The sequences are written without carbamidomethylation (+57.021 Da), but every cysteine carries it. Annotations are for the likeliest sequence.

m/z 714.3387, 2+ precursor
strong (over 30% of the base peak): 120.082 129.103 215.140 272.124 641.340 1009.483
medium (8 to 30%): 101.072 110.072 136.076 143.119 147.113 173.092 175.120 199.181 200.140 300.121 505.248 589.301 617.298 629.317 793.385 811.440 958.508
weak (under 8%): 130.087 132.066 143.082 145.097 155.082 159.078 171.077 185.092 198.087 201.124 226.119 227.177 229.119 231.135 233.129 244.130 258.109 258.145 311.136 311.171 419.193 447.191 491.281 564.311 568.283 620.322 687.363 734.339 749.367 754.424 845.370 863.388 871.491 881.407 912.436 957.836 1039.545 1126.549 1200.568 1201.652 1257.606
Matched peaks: y(1) (147.113), y(4) (491.281), y(5) (620.322), y(6) (749.367), y(7) (912.436), y(8) (1009.483), y(8)^2 (505.248), b(2) (272.124), b(3) (419.193), y(1)-H2O (129.103), y(1)-NH3 (130.087), y(2)-H2O (258.145), a(2) (244.130), internal PYEESK (734.339), imm. F (120.082), imm. Y (136.076)
Interpretation: (+43.01)-DLFPYEESKEK
Reliability: tentative
Not ruled out: n/a

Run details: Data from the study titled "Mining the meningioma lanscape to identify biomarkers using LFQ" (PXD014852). Source organism: Homo sapiens. Snap-frozen tissue washed in PBS, lysed in 8 M urea with sonication, trypsin digested, C18 cleanup; 1 µg peptides on nano-LC Q Exactive, 240 min gradient, label-free DDA. Proteins were digested with trypsin. The instrument in this experiment was Q Exactive; ions were fragmented by HCD.